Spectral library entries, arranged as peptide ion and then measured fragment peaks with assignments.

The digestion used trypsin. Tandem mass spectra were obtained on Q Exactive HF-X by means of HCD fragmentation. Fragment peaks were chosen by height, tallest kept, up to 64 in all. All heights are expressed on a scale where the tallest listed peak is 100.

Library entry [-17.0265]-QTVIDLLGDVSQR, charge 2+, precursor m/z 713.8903
  101.073/9 = imm Q
  120.083/6
  169.136/17
  173.131/8
  175.121/11 = y1+
  197.131/19
  198.091/6
  200.142/9
  201.125/9
  229.120/8
  232.143/13
  242.153/12
  294.148/14 = b3-H2O+
  297.159/11 = int VSQ-H2O
  310.217/10
  312.159/11 = b3+
  315.169/21 = int VSQ
  328.191/11 = int VID
  342.206/6 = int IDL
  343.170/7
  360.203/25
  390.214/13 = y3+
  397.251/13 = a4+
  397.691/8
  400.262/7
  425.245/21 = b4+
  438.278/7
  442.739/12
  454.232/13
  471.234/9
  489.252/29
  502.758/15
  540.273/56 = b5+
  552.296/7
  588.317/61
  604.310/8 = y5+
  606.350/7
  618.328/12
  653.365/12 = b6+
  661.335/75 = y6+
  674.870/9
  687.386/25
  695.297/14
  696.310/6
  748.364/6
  774.420/100 = y7+
  776.402/6
  794.373/20
  884.468/7
  885.458/12
  887.501/13 = y8+
  889.439/6
  902.480/34
  907.457/55
  1002.533/25 = y9+
  1015.566/14
  1057.578/8
  1075.578/10
  1103.584/22
  1114.615/6
  1211.686/7
  1212.661/5
  1216.655/8
  1235.632/5 = b12-NH3+
Confidence: confident, 99%

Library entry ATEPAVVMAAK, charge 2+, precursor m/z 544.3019
  102.057/13 = imm E
  129.104/83 = y1-H2O+
  130.088/9 = y1-NH3+
  136.077/10
  143.120/17
  145.100/4 = a2+
  147.115/18 = y1+
  155.084/16 = b2-H2O+
  157.136/49
  169.099/3
  171.115/12
  173.094/6 = b2+
  185.131/46
  201.126/12 = y2-NH3+
  229.121/12
  235.111/6
  239.178/4
  242.189/11
  245.080/9
  258.147/7
  276.158/6
  284.127/8 = b3-H2O+
  284.199/3
  289.191/3 = y3+
  300.158/4
  300.927/4
  310.180/19
  344.150/34
  347.197/3
  358.165/4
  367.238/3
  379.203/3
  381.220/5
  393.736/17 = y8++
  415.188/15
  420.231/4 = y4+
  429.167/3
  429.245/6
  431.699/6
  434.231/12
  457.236/5
  495.747/7
  500.279/5
  519.305/8 = y5+
  528.274/6
  549.258/5
  552.292/5
  587.237/3
  609.805/10
  618.368/4 = y6+
  665.317/8
  674.327/13
  689.414/6 = y7+
  716.278/5
  723.859/20
  750.367/3
  759.380/24
  765.336/7
  786.465/24 = y8+
  844.380/7
  862.390/100
  915.503/3 = y9+
  990.485/14
  1103.568/5
Confidence: confident, 99%

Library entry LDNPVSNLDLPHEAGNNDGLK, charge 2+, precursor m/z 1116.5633
  120.082/8
  124.114/6
  127.947/4
  147.115/8 = y1+
  169.136/8
  229.121/6 = b2+
  284.164/5 = int PVS
  309.185/23
  311.175/8 = int NPV
  317.222/38 = y3+
  343.165/24 = b3+
  355.129/7
  398.208/8 = int NPVS
  423.192/6 = b4-NH3+
  426.201/4 = int DNPV
  432.251/7 = y4+
  440.220/16 = b4+
  494.268/6
  511.294/15 = a5+
  522.262/12 = b5-NH3+
  539.289/14 = b5+
  546.295/6 = y5+
  608.312/6 = b6-H2O+
  609.298/5 = b6-NH3+
  626.323/20 = b6+
  660.337/5 = y6+
  705.329/8
  717.361/19 = y7+
  722.370/5
  723.341/6 = b7-NH3+
  739.409/5
  740.367/12 = b7+
  788.399/26 = y8+
  818.426/4
  835.322/6
  836.441/6
  847.420/8 = y16++
  853.451/12 = b8+
  917.444/14 = y9+
  936.975/9 = y18-NH3++
  945.484/34 = y18++
  951.455/6 = b9-NH3+
  968.481/16 = b9+
  993.996/7 = y19-NH3++
  1002.505/19 = y19++
  1003.006/28 = y19++ isotope
  1005.454/5
  1054.508/10 = y10+
  1064.540/7 = b10-NH3+
  1065.522/7
  1081.564/11 = b10+
  1107.568/9
  1108.055/26 = precursor-NH3++
  1133.547/6 = y11-H2O+
  1134.534/8 = y11-NH3+
  1151.558/100 = y11+
  1264.644/25 = y12+
  1379.672/21 = y13+
  1444.722/7 = b13+
  1492.758/9 = y14+
  1606.802/8 = y15+
  1614.837/4
  1615.849/5
  1693.840/16 = y16+
Confidence: confident, 99%

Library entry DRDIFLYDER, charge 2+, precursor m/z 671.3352
  112.089/2 = imm R-NH3
  115.386/2
  120.083/4 = imm F
  129.104/3
  136.077/5 = imm Y
  147.115/3
  158.095/2 = y1-NH3+
  175.121/20 = y1+
  185.131/2
  201.126/2
  217.086/2
  226.122/3
  228.137/3
  242.189/2
  255.112/5 = b2-NH3+
  260.200/15
  269.127/2
  272.138/4 = b2+
  286.154/2 = y2-H2O+
  287.138/3 = y2-NH3+
  290.149/4
  299.176/14
  300.954/2
  304.165/100 = y2+
  325.191/2
  341.224/3
  367.240/2
  370.139/6 = b3-NH3+
  373.287/2
  384.265/14
  387.167/5 = b3+
  412.261/22
  430.307/3
  471.298/11
  480.325/3
  483.227/2 = b4-NH3+
  487.329/9
  497.352/8
  508.780/2
  525.350/6
  557.310/12
  582.256/3 = y4+
  605.304/2 = y9-NH3++
  613.820/28 = y9++
  636.420/3
  639.316/3
  647.323/2 = b5+
  653.425/3
  662.329/3 = precursor-H2O++
  662.819/6 = precursor-NH3++
  695.344/3 = y5+
  738.387/4
  760.409/4 = b6+
  842.413/6 = y6+
  908.494/3
  923.474/10 = b7+
  941.484/2
  955.506/4 = y7+
  956.491/2
  966.512/3
  1038.502/52 = b8+
  1070.526/5 = y8+
  1071.543/4
  1167.547/4 = b9+
Confidence: confident, 99%